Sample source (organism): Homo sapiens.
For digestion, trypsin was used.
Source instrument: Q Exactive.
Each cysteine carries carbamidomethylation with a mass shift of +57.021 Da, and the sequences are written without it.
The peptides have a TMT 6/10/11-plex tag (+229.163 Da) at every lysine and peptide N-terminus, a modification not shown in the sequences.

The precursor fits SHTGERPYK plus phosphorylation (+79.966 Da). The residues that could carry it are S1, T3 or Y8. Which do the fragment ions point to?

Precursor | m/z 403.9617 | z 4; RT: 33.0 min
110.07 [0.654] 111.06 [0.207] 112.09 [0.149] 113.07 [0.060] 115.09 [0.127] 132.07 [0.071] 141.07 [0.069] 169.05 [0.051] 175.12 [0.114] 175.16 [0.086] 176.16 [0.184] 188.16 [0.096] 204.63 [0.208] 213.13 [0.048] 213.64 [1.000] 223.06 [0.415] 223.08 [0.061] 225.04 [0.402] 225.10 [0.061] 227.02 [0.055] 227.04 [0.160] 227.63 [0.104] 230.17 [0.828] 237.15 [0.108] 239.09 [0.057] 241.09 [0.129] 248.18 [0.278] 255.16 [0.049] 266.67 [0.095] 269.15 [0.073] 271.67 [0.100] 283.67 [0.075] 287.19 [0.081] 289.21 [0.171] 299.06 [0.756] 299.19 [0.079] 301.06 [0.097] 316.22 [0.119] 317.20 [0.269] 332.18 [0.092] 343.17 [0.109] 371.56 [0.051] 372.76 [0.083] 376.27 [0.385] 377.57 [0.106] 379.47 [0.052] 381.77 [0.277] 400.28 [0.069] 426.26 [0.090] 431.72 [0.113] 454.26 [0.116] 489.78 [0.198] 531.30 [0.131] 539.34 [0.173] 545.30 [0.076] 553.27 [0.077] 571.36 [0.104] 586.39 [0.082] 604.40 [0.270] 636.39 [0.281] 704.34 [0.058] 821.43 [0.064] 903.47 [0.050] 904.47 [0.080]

Result: site T3, SHT(+79.97)GERPYK. The ions b2²⁺ at 227.63, b1 at 317.20 and b2 at 454.26 fit T3 and not S1. T3 accounts for y6²⁺ at 489.78, y2 at 539.34 and y3 at 636.39, which Y8 cannot do.

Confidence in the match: 99%
Peaks accounted for:
m/z 110.07: imm(H)
m/z 112.09: imm(R-NH3)
m/z 227.63: b2²⁺
m/z 230.17: cleaved tag
m/z 269.15: b3-H3PO4²⁺
m/z 289.21: a1
m/z 317.20: b1
m/z 343.17: internal-GER
m/z 376.27: y1
m/z 379.47: parent-H3PO4⁴⁺
m/z 426.26: a2
m/z 454.26: b2
m/z 489.78: y6²⁺
m/z 531.30: y7-H3PO4²⁺
m/z 539.34: y2
m/z 636.39: y3